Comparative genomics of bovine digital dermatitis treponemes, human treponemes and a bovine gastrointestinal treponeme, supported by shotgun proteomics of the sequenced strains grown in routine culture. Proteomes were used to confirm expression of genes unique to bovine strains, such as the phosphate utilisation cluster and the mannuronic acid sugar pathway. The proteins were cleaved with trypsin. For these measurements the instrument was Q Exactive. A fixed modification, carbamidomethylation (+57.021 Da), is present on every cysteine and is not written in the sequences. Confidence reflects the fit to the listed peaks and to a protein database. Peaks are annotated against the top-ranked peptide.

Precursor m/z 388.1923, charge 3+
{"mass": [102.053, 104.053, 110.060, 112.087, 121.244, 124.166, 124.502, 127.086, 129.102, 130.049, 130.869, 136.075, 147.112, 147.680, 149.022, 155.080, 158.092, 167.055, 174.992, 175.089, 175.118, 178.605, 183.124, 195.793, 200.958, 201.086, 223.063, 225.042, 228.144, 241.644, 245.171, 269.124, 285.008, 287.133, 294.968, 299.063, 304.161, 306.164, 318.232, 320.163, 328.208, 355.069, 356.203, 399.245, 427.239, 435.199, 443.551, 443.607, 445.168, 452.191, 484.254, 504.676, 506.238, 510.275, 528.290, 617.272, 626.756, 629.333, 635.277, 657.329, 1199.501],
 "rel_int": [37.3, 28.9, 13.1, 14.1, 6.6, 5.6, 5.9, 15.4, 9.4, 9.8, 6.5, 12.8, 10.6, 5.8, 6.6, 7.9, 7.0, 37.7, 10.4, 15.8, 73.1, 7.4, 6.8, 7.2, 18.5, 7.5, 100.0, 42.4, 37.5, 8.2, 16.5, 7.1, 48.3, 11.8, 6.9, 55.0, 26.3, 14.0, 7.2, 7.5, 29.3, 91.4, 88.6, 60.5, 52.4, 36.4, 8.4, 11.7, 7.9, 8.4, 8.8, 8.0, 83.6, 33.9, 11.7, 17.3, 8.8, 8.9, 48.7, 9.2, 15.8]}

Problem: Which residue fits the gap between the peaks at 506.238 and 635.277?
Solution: The interval measures 129.039 and matches glutamate (E), residue mass 129.043.

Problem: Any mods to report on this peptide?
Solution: Modifications to report: none.

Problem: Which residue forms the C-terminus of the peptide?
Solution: The residue is arginine (R).

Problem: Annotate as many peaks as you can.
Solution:
102.053: immonium E
104.053: immonium M
112.087: immonium R-NH3
158.092: y1-NH3
175.118: y1
178.605: b3++
201.086: internal EA
228.144: b2
287.133: y2-NH3
304.161: y2
320.163: b6-H2O++
328.208: a3
356.203: b3
399.245: a4
427.239: b4
435.199: y3
506.238: y4
510.275: b5-H2O
528.290: b5
617.272: y5-H2O
629.333: a6
635.277: y5
657.329: b6

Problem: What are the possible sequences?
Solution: RAQATEAMER (very high)